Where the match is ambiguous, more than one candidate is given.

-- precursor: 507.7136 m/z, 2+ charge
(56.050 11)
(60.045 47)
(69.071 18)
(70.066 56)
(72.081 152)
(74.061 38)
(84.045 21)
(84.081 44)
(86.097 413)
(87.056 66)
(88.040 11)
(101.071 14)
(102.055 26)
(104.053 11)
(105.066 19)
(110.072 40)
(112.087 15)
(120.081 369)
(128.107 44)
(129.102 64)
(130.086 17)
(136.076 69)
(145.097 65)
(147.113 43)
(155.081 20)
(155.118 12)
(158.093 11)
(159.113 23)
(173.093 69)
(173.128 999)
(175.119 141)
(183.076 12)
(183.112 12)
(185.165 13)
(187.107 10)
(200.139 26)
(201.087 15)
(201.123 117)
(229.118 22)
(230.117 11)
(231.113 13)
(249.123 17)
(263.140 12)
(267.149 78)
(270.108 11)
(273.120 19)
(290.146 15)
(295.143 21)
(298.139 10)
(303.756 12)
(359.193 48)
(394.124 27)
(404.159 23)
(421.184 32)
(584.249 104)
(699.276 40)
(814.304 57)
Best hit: SIDDYMDR [99%]
Mods: none | Chemical formula: C41H63N11O17S | Precursor error: +0.2 ppm | Share of listed intensity explained: 59% | Backbone bonds with an ion: 6 of 7 | From protein: Glycine--tRNA ligase beta subunit (glyS, A0ABM9MSU6) | Order taken from the database: S1-I2
Peak assignments: 60.045 (a1) | 86.097 (L/I immonium) | 88.040 (D immonium) | 104.053 (M immonium) | 112.087 (R-NH3 immonium) | 136.076 (Y immonium) | 158.093 (y1-NH3) | 173.128 (a2) | 175.119 (y1) | 183.112 (b2-H2O) | 201.123 (b2) | 229.118 (int ID) | 273.120 (y2-NH3) | 290.146 (y2) | 298.139 (b3-H2O) | 394.124 (int DDY) | 404.159 (y3-NH3) | 421.184 (y3) | 584.249 (y4) | 699.276 (y5) | 814.304 (y6)

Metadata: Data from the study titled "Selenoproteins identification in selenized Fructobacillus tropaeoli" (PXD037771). The sample originates from Fructobacillus tropaeoli. Sample details: strain: CRL 2034; material: cell-free extract; medium: MRSf; time: 24 h growth; extract: size-exclusion chromatography selenium peak fraction, trypsin digest. Enzyme used for proteolysis: trypsin. Mass spectrometer Q Exactive HF, fragmentation HCD.